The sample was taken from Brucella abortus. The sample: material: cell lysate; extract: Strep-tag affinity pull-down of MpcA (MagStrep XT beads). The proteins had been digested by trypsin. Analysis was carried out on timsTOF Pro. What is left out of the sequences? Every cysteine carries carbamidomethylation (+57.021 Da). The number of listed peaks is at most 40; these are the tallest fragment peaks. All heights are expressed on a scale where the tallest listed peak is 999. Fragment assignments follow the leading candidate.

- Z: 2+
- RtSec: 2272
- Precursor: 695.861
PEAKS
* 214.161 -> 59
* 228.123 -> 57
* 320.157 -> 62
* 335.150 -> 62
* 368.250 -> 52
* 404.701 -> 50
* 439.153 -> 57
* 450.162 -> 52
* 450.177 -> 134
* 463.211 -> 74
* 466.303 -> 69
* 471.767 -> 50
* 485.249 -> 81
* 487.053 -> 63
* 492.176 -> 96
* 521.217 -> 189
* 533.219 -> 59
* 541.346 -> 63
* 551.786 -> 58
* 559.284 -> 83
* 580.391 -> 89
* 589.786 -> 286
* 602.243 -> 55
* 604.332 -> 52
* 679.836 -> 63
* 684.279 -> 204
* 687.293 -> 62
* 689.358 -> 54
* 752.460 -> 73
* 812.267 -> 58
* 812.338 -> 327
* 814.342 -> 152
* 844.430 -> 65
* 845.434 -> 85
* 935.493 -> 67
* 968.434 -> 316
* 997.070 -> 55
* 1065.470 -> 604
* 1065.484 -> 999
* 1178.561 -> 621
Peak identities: 335.15 (y2) | 450.18 (y3) | 521.22 (y4) | 684.28 (y5) | 812.34 (y7) | 968.43 (y9) | 1065.48 (y10) | 1178.56 (y11) | 589.79 (y11^2)
Assignment: IVLPGVGAYADCR
Estimated probability: 99%
Mods: only the fixed ones
Chemical formula: C61H99N17O18S
Theoretical neutral mass: 1389.7075 Da
Bonds covered: 8 of 12
Source protein: Imidazole glycerol phosphate synthase subunit HisH (hisH, Q57AH5)
Protein positions: 48-60
Measured neutral mass: 1389.707 Da
Residues the ladder does not order: I1-V2, G5-V6, G7-A8, C12-R13